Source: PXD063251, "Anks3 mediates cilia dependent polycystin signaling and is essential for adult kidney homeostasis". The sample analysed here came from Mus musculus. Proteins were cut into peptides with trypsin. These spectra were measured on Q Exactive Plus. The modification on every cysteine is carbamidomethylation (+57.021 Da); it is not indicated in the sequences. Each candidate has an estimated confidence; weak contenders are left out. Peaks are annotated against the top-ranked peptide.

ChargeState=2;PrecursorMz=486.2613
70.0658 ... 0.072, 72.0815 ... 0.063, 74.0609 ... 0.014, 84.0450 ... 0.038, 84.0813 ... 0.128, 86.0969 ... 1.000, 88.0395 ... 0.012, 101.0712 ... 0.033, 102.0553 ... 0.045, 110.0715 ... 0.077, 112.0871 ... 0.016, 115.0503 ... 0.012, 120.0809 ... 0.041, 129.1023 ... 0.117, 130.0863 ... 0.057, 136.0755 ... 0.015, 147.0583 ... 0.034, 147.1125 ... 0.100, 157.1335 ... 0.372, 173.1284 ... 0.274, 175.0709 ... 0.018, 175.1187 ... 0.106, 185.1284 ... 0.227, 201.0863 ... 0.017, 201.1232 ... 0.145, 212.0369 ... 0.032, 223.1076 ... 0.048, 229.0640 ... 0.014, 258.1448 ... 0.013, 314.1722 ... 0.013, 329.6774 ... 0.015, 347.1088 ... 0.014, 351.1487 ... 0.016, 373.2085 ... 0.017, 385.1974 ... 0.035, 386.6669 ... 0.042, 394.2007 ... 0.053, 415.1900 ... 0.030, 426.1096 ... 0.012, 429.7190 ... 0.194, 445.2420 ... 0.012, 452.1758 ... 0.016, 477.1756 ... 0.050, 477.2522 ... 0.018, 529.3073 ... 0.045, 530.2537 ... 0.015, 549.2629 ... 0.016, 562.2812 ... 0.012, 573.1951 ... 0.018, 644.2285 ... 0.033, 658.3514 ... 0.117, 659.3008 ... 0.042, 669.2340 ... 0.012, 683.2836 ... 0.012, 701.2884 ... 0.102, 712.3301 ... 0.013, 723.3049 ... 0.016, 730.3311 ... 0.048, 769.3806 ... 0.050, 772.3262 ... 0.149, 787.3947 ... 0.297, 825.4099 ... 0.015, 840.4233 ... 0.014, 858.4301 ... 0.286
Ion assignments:
ion	m/z
y1 +K	147.1125
y3 +PE	373.2085
y4 +R	529.3073
y5 +E	658.3514
y5++	329.6774
y6 +E	787.3947
y6++	394.2007
y7 +A	858.4301
y7++	429.7190
b2 +LA	185.1284
b3 +E	314.1722
b7	825.4099
y1-H2O	129.1023
y1-NH3	130.0863
y2-H2O	258.1448
y6-H2O	769.3806
y6-H2O++	385.1974
y7-H2O	840.4233
a2	157.1335
p-H2O++	477.2522
internal AE	201.0863
internal EER	415.1900
immonium P	70.0658
immonium E-H2O	84.0450
immonium K-NH3	84.0813
immonium L/I	86.0969
immonium E	102.0553
immonium R-NH3	112.0871
Assignment: LAEERPEK [confident, 99%]
Formula: C41H70N12O15; Calculated monoisotopic mass: 970.5084 Da; Error: -0.3 ppm; Bond coverage: 6 of 7; Observed mass: 970.508 Da; Order not shown by the fragments: P6-E7